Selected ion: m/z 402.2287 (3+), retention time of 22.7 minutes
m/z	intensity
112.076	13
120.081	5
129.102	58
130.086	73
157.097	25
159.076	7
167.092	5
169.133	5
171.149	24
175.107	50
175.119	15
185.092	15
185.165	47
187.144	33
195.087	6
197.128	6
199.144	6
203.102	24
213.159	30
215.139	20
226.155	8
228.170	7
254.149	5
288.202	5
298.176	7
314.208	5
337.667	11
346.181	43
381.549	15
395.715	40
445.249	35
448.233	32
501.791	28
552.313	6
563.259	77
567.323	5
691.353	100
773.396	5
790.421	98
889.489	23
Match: TTLVVKDC[+57.0215]IR
ID confidence: 0.99
Mods: carbamidomethylation on C8
Calculated mass: 1203.6645 Da
Precursor error: -0.2 ppm
Explained intensity: 78%
Backbone bonds with an ion: 9 of 9
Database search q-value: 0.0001
Species: Homo sapiens
Explained peaks:
VV-CO internal: 171.149
a2: 175.107
y1: 175.119
b2-H2O: 185.092
LV-CO internal: 185.165
TL-CO internal: 187.144
TL-H2O internal: 197.128
VV internal: 199.144
b2: 203.102
LV internal: 213.159
TL internal: 215.139
VK internal: 228.170
y2: 288.202
b3-H2O: 298.176
TLV internal: 314.208
y5-NH3 2+: 337.667
y5 2+: 346.181
y6 2+: 395.715
y7 2+: 445.249
y3: 448.233
y8 2+: 501.791
y9 2+: 552.313
y4: 563.259
y5: 691.353
y6-NH3: 773.396
y6: 790.421
y7: 889.489

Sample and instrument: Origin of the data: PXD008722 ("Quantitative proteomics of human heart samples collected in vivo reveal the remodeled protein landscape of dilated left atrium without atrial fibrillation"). This one is from Homo sapiens. The sample: material: right atrium biopsy; clinical group: mitral valve regurgitation; fraction: 9. Proteolysis: trypsin. MS instrument: Q Exactive | fragmentation: HCD.